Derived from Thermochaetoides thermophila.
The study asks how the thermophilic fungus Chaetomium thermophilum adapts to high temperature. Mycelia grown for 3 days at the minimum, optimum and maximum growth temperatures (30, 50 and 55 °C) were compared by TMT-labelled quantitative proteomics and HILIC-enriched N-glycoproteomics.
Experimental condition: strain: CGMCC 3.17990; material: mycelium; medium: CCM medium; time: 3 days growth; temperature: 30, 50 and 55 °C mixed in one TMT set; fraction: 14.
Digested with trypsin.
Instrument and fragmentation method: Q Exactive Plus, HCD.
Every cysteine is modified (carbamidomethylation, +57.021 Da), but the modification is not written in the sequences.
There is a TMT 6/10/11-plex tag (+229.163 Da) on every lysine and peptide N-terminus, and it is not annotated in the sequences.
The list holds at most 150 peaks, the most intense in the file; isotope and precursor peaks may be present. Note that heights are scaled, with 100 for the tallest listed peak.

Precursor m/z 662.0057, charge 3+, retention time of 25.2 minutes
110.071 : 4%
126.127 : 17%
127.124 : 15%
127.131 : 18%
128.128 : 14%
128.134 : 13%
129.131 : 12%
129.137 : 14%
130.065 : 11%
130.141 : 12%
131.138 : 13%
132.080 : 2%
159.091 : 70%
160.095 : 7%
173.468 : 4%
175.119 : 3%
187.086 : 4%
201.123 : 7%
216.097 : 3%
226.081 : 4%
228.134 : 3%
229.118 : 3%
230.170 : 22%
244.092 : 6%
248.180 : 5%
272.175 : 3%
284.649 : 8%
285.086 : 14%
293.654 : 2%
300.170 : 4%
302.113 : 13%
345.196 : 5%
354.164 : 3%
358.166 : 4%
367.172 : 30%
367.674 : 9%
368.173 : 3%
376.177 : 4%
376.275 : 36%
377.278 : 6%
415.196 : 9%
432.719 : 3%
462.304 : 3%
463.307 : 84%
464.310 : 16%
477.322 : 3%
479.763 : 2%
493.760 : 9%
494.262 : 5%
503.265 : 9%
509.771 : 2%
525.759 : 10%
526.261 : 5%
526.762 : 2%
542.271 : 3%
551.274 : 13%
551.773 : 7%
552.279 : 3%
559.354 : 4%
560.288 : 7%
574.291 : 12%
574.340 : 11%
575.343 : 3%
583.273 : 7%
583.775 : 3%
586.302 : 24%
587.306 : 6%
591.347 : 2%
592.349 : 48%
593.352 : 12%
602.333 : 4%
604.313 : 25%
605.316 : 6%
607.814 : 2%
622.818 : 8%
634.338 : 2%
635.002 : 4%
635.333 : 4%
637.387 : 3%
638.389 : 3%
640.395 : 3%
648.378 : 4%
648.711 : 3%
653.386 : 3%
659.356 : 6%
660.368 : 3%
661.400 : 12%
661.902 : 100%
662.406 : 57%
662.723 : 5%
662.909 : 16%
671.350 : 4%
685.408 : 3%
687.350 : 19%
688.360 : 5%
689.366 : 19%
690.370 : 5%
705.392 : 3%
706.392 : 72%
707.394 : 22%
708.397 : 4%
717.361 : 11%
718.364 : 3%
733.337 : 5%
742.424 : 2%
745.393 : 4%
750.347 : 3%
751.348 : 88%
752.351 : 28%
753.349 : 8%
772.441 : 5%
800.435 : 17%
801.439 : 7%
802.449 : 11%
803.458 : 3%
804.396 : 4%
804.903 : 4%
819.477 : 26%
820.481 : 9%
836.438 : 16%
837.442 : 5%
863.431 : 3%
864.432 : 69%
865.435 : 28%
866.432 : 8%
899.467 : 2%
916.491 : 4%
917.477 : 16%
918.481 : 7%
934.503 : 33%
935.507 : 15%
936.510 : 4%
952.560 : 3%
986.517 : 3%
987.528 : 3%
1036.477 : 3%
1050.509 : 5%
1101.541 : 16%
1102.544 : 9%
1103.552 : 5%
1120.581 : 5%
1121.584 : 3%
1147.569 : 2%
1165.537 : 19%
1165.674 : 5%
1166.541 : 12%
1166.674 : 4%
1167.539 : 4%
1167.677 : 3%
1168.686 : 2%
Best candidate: DGTTM[Oxidation]LWDLNESK
Posterior probability: 0.99
Formula: C80[13C]8H140N18[15N]2O29S; Cleavages seen: 11 of 12; From protein: Putative guanine nucleotide-binding protein (CTHT_0047160, G0S9U0); Protein positions: 213-225; Neutral mass: 1982.995 Da
Assigned peaks: reporter ion = 126.127 | reporter ion = 127.124 | reporter ion = 127.131 | reporter ion = 128.128 | reporter ion = 128.134 | reporter ion = 129.131 | reporter ion = 129.137 | reporter ion = 130.141 | reporter ion = 131.138 | Imm-W = 159.091 | Imm-W 13C = 160.095 | internal DL-CO = 201.123 | internal NE-CO = 216.097 | internal NE-H2O = 226.081 | internal LN = 228.134 | internal DL = 229.118 | tag ion = 230.170 | internal NE = 244.092 | internal LW-CO = 272.175 | internal LW = 300.170 | internal WD = 302.113 | b_1 = 345.196 | y_1 = 376.275 | y_1 13C = 377.278 | internal LWD = 415.196 | y_2 = 463.307 | y_2 13C = 464.310 | b_3 = 503.265 | y_3-H2O = 574.340 | y_3-H2O 13C = 575.343 | b_4-H2O = 586.302 | b_4-H2O 13C = 587.306 | y_3 = 592.349 | y_3 13C = 593.352 | b_4 = 604.313 | b_4 13C = 605.316 | b_5-CH4SO = 687.350 | b_5-CH4SO 13C = 688.360 | y_4-NH3 = 689.366 | y_4-NH3 13C = 690.370 | y_4 = 706.392 | y_4 13C = 707.394 | y_4 13C2 = 708.397 | b_5-H2O = 733.337 | b_5 = 751.348 | b_5 13C = 752.351 | b_5 13C2 = 753.349 | b_6-CH4SO = 800.435 | b_6-CH4SO 13C = 801.439 | y_5-NH3 = 802.449 | y_5-NH3 13C = 803.458 | y_5 = 819.477 | y_5 13C = 820.481 | a_6 = 836.438 | a_6 13C = 837.442 | b_6 = 864.432 | b_6 13C = 865.435 | b_6 13C2 = 866.432 | y_6-H2O = 916.491 | y_6-NH3 = 917.477 | y_6-NH3 13C = 918.481 | y_6 = 934.503 | y_6 13C = 935.507 | y_6 13C2 = 936.510 | b_7-CH4SO = 986.517 | b_7-CH4SO 13C = 987.528 | b_7 = 1050.509 | b_8-CH4SO = 1101.541 | b_8-CH4SO 13C = 1102.544 | b_8-CH4SO 13C2 = 1103.552 | y_7 = 1120.581 | y_7 13C = 1121.584 | b_8 = 1165.537 | b_8 13C = 1166.541 | b_8 13C2 = 1167.539